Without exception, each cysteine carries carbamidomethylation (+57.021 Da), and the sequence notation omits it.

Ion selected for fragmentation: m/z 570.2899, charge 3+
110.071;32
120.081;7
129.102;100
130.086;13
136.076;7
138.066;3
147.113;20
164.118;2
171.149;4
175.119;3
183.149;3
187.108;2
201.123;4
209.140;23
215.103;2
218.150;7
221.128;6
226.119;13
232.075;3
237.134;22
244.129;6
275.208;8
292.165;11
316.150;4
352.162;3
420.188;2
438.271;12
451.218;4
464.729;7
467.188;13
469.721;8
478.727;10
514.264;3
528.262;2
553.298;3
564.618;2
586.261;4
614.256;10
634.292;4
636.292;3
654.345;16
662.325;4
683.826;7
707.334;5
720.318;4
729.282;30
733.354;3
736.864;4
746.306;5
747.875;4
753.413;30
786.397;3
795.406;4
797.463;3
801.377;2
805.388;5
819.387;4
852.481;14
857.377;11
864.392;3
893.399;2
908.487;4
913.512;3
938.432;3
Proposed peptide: HVDDFDKVVTDYKK (confidence 99%)
Chemical formula: C77H117N19O25 | Theoretical neutral mass: 1707.8468 Da | Error: +0.6 ppm | Matched intensity: 78% | Backbone bonds with an ion: 13 of 13 | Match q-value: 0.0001 | Protein match: Coiled-coil domain-containing protein 141 (CCDC141, Q6ZP82) | Position in protein: 993-1006
Fragment matches: 147.113 [y1 +K], 275.208 [y2 +K], 438.271 [y3 +Y], 553.298 [y4 +D], 654.345 [y5 +T], 753.413 [y6 +V], 852.481 [y7 +V], 736.864 [y12^2+], 786.397 [y13^2+ +V], 237.134 [b2 +HV], 352.162 [b3 +D], 467.188 [b4 +D], 614.256 [b5 +F], 729.282 [b6 +D], 857.377 [b7 +K], 478.727 [b8^2+ +V], 528.262 [b9^2+ +V], 636.292 [b11^2+ +TD], 129.102 [y1-H2O], 130.086 [y1-NH3], 420.188 [b7-H2O^2+], 938.432 [b8-H2O], 469.721 [b8-H2O^2+], 209.140 [a2], 586.261 [a5], 564.618 [parent-NH3^3+], 187.108 [int VD-CO], 201.123 [int VT], 215.103 [int VD], 244.129 [int DK], 292.165 [int YK], 316.150 [int VTD], 110.071 [immonium H], 120.081 [immonium F], 136.076 [immonium Y]

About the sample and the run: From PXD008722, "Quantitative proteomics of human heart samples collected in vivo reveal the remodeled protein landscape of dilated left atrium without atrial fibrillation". Origin (species): Homo sapiens. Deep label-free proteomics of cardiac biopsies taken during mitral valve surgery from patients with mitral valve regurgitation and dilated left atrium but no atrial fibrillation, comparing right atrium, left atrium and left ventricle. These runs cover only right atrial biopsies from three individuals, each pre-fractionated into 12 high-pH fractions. Peptides were produced with trypsin as the protease. Spectra from Q Exactive, fragmentation method HCD.